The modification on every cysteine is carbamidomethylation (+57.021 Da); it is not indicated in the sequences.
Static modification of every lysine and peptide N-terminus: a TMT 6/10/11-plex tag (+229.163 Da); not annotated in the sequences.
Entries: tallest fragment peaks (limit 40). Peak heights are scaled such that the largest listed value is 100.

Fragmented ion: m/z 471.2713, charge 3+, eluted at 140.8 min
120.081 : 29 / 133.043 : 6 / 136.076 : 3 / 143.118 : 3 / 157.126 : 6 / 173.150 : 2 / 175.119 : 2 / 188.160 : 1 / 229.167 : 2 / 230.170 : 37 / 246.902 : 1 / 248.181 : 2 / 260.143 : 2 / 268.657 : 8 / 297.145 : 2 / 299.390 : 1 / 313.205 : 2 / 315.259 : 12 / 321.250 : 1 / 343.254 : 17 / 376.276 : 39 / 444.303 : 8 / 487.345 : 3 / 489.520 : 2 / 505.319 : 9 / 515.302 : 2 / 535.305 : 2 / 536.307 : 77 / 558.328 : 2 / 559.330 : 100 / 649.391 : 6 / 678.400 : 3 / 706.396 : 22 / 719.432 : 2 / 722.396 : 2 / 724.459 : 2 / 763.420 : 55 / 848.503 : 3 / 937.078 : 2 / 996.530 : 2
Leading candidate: ITDFGLCK
Estimated probability: 0.80
Could also be: LTDFGLCK, 0.20
Labelled peaks, assuming the first: immonium F at 120.08 | immonium C(cam) at 133.04 | intact tag at 230.17 | y2-NH3++ at 260.14 | y2++ at 268.66 | a1+ at 315.26 | b1+ at 343.25 | y1+ at 376.28 | b2+ at 444.30 | y2+ at 536.31 | b3+ at 559.33 | y3+ at 649.39 | a4+ at 678.40 | b4+ at 706.40 | b5+ at 763.42

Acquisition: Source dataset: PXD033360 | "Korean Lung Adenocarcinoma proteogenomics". The sample was taken from Homo sapiens. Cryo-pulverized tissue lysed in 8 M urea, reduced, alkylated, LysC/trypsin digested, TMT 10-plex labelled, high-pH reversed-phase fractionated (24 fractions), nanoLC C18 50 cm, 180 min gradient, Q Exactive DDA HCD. Sample conditions: material: lung tissue; clinical group: never-smoker lung adenocarcinoma without EGFR or ALK alteration; extract: tryptic peptides, high-pH reversed-phase fraction, global proteome; fraction: 12. The proteins were cleaved with trypsin. These are HCD spectra acquired on Q Exactive.